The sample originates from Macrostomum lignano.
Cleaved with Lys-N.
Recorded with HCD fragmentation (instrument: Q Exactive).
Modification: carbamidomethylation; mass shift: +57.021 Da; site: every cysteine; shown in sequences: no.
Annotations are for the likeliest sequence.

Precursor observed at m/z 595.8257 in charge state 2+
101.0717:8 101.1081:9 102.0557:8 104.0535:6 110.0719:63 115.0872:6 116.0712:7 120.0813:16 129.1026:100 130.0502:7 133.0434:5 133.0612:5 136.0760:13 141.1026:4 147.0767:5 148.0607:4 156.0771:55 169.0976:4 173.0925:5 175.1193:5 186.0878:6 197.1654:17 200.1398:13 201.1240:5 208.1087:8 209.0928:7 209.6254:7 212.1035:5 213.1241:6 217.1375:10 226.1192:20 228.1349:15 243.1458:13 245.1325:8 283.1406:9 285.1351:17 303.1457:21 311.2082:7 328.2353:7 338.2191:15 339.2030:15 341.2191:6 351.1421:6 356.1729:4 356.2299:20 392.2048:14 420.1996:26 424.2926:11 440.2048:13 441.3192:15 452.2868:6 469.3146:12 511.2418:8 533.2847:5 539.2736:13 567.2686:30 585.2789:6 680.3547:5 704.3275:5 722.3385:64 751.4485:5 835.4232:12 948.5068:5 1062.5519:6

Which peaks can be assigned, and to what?
a1+ 101.1081, immonium H 110.0719, immonium F 120.0813, y1+ 156.0771, int(NA) 186.0878, int(NI-CO) 200.1398, int(PN) 212.1035, b2-NH3+ 226.1192, int(NI) 228.1349, b2+ 243.1458, int(PNA) 283.1406, y2-H2O+ 285.1351, y2+ 303.1457, a3+ 328.2353, b3-H2O+ 338.2191, b3-NH3+ 339.2030, int(NII) 341.2191, int(AHF) 356.1729, b3+ 356.2299, int(PNAH) 420.1996, y3+ 440.2048, a4+ 441.3192, b4-NH3+ 452.2868, b4+ 469.3146, y4+ 511.2418, int(PNAHF) 567.2686, y6+ 722.3385, b7+ 751.4485, y7+ 835.4232, y8+ 948.5068, y9+ 1062.5519

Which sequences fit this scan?
KNIIPNAHFH
Certainty: very high, 99%